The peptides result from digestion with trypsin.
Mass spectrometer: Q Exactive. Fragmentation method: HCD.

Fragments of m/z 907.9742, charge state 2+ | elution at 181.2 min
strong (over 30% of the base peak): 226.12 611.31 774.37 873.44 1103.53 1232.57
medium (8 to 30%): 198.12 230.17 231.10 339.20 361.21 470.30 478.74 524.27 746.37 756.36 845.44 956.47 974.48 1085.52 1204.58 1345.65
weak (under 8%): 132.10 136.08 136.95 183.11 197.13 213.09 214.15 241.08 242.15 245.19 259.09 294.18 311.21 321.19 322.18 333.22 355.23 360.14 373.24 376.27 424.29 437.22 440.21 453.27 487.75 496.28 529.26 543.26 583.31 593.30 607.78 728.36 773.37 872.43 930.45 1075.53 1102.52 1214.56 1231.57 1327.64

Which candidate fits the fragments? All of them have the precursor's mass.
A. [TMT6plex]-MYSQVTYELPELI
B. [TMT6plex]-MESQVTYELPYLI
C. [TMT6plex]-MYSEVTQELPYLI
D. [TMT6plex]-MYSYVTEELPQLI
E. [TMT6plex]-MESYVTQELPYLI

Candidate D.

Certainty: firm, 99%
Labelled peaks: PQ internal (226.12); b8 (1232.57); b4 (774.37); b5 (873.44); b7 (1103.53); b3 (611.31); LPQ internal (339.20); b6 (974.48); b1 (361.21); PQ-28 internal (198.12); b2 (524.27); y4 (470.30); b6-18 (956.47); cleaved tag (230.17); a4 (746.37); b9 (1345.65); b7-18 (1085.52); a8 (1204.58); b4-18 (756.36); TE internal (231.10); a5 (845.44); b3-18 (593.30); a1 (333.22); TEE internal (360.14); y4-17 (453.27); a7 (1075.53); immonium Y (136.08); EE internal (259.09); a2 (496.28); TE-18 internal (213.09); y3-18 (355.23); a3 (583.31); y1 (132.10); y2 (245.19); EE-18 internal (241.08); QL internal (242.15); QL-28 internal (214.15); b8-18 (1214.56); y3 (373.24); b9-18 (1327.64)